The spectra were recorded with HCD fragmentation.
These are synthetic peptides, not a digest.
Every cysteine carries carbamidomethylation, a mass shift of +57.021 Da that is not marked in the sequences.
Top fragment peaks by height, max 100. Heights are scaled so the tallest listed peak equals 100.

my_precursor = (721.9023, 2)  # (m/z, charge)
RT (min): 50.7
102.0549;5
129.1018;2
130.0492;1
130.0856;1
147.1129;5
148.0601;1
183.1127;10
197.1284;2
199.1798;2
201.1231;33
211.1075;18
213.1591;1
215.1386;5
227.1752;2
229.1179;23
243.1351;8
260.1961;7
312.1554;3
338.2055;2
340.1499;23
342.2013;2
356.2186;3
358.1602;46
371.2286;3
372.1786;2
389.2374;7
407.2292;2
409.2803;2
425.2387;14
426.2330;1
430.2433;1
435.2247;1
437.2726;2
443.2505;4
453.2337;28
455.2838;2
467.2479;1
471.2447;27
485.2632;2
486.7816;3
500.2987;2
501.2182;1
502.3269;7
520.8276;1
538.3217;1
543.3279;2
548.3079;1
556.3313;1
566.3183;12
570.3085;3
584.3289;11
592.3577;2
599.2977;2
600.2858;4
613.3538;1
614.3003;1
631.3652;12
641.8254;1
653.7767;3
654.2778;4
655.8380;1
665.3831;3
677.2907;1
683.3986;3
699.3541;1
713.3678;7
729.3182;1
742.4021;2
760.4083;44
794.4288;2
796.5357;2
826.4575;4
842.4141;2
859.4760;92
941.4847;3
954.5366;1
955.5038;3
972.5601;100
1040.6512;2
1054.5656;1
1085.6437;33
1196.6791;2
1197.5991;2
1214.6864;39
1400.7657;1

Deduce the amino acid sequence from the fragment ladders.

For precursor m/z 721.9023 and charge 2+: neutral mass 1441.790 Da.

y ions: C-terminus first, starting mass water plus a proton (19.018):
y1 147.1129: +128.0951 = K
y2 260.1961: +113.0832 = L/I
y3 389.2374: +129.0413 = E
y4 502.3269: +113.0895 = L/I
y5 631.3652: +129.0383 = E
y6 760.4083: +129.0431 = E
y7 859.4760: +99.0677 = V
y8 972.5601: +113.0841 = L/I
y9 1085.6437: +113.0836 = L/I
y10 1214.6864: +129.0427 = E
Last y ion to MH+: 228.11 = a gap consistent with D + L/I, or E + V, or M + P

b series, N-terminal residue first, counted from a proton (1.007):
b2 229.1179: +228.1106 = a gap consistent with D + L/I, or E + V, or M + P
b3 358.1602: +129.0423 = E
b4 471.2447: +113.0845 = L/I
b5 584.3289: +113.0842 = L/I
b6 683.3986: +99.0697 = V
b8 941.4847: +258.0861 = a gap consistent with E + E
b9 1054.5656: +113.0809 = L/I
Going from the last b ion to the whole peptide (MH+ minus water): 370.22 = a stretch of undetermined residues

Result: [gap 228.1106]ELLVEELELK, incomplete where a mass is shown. Read L as L or I.

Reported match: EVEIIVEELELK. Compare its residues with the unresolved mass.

Gap 228.1106 -> EV (228.111)
The peptide's calculated mass is 1441.792 Da.

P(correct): 99%
Peaks accounted for: 147.1129 [y1]; 260.1961 [y2]; 389.2374 [y3]; 502.3269 [y4]; 631.3652 [y5]; 760.4083 [y6]; 859.4760 [y7]; 430.2433 [y7^2]; 972.5601 [y8]; 486.7816 [y8^2]; 1085.6437 [y9]; 543.3279 [y9^2]; 1214.6864 [y10]; 229.1179 [b2]; 358.1602 [b3]; 471.2447 [b4]; 584.3289 [b5]; 683.3986 [b6]; 941.4847 [b8]; 1054.5656 [b9]; 129.1018 [y1-H2O]; 130.0856 [y1-NH3]; 371.2286 [y3-H2O]; 613.3538 [y5-H2O]; 742.4021 [y6-H2O]; 1196.6791 [y10-H2O]; 211.1075 [b2-H2O]; 340.1499 [b3-H2O]; 453.2337 [b4-H2O]; 566.3183 [b5-H2O]; 665.3831 [b6-H2O]; 794.4288 [b7-H2O]; 102.0549 [a1]; 201.1231 [a2]; 443.2505 [a4]; 556.3313 [a5]; 199.1798 [internal II-CO]; 213.1591 [internal IV]; 215.1386 [internal EI-CO]; 227.1752 [internal II]; 243.1351 [internal EI]; 338.2055 [internal EII-H2O]; 342.2013 [internal VEI]; 356.2186 [internal EII]; 372.1786 [internal EEL]; 455.2838 [internal VEII]; 485.2632 [internal ELEL]; 501.2182 [internal EELE]